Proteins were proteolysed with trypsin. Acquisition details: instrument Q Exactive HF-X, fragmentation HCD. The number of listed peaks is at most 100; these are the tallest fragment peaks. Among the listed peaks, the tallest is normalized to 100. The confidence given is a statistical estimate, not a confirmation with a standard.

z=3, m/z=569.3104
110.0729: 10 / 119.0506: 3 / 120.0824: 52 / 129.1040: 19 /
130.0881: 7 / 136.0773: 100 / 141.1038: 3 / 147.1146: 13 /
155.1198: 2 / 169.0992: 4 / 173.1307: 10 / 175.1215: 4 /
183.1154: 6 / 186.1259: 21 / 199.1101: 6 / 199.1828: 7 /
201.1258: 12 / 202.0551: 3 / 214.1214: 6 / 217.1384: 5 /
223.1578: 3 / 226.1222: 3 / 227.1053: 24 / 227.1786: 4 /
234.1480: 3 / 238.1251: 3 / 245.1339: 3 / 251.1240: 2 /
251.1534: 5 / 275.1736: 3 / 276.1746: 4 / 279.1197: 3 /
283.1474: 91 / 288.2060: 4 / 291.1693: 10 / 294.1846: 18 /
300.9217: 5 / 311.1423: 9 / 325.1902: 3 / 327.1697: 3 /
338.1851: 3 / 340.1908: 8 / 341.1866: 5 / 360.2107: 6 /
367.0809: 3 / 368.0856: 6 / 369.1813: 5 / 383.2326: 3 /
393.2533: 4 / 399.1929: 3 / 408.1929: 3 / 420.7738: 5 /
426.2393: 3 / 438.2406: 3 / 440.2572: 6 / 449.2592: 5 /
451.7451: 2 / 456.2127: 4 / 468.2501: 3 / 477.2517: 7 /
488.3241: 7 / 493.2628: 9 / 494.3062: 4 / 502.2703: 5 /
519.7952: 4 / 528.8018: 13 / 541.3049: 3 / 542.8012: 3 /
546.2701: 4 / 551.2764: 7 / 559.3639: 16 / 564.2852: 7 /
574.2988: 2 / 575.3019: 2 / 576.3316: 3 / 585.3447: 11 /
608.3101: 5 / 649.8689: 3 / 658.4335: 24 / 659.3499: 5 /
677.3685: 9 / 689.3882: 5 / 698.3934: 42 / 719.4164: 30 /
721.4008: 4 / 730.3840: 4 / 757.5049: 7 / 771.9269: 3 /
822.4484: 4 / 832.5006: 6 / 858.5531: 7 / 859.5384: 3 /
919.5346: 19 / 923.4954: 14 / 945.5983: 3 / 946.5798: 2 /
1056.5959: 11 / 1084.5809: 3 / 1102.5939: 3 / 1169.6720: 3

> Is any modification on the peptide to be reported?
No modification to report.

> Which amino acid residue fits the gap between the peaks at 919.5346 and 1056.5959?
Gap of 137.0613 observed, consistent with residue mass 137.0589 for histidine (H).

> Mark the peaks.
147.1146 (y1), 294.1846 (y2), 393.2533 (y3), 494.3062 (y4), 719.4164 (y6), 360.2107 (y6 2+), 832.5006 (y7), 919.5346 (y8), 1056.5959 (y9), 528.8018 (y9 2+), 1169.6720 (y10), 585.3447 (y10 2+), 649.8689 (y11 2+), 698.3934 (y12 2+), 771.9269 (y13 2+), 311.1423 (b2), 408.1929 (b3), 129.1040 (y1-H2O), 130.0881 (y1-NH3), 276.1746 (y2-H2O), 519.7952 (y9-H2O 2+), 689.3882 (y12-H2O 2+), 283.1474 (a2), 173.1307 (int(SL-CO)), 183.1154 (int(SL-H2O)), 199.1101 (int(PE-CO)), 201.1258 (int(SL)), 223.1578 (int(IH-CO)), 226.1222 (int(PQ)), 227.1053 (int(PE)), 251.1534 (int(IH)), 327.1697 (int(PQT)), 338.1851 (int(IHS)), 340.1908 (int(PEI)), 426.2393 (int(SLPQ)), 440.2572 (int(LPQT)), 477.2517 (int(PEIH)), 564.2852 (int(PEIHS)), 677.3685 (int(PEIHSL)), 110.0729 (H immonium), 120.0824 (F immonium), 136.0773 (Y immonium)

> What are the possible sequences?
YFPEIHSLPQTVFK - 99%

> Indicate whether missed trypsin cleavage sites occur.
None were missed.